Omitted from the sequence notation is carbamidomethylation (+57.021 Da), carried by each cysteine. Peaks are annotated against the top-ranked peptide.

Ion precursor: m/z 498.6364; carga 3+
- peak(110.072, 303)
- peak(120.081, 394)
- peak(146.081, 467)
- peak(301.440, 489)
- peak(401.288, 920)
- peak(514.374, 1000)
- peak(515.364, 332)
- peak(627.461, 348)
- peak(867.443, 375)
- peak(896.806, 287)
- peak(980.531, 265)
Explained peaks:
m/z 401.29: y3+
m/z 514.37: y4+
m/z 627.46: y5+
m/z 867.44: b7+
m/z 980.53: b8+
m/z 110.07: Imm-H
m/z 120.08: Imm-F
Sequences that fit:
1. LNNHLFQLIILR [probable, 90%]
Chemical formula: C70H116N20O16
Intensity explained: 70%
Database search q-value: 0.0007
Protein match: Calpain-1 catalytic subunit (capn1, Q7ZUR1)
Residues: 641-652
Organism: Danio rerio
Observed mass: 1492.887 Da
Residues whose order the peaks leave open: L1-Q7, I10-R12

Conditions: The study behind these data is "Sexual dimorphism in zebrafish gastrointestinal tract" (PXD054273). The sample was sourced from Danio rerio. The sample: material: gastrointestinal tract. Digestion of the proteins employed trypsin. The spectra come from Q Exactive HF, and fragmentation was by HCD.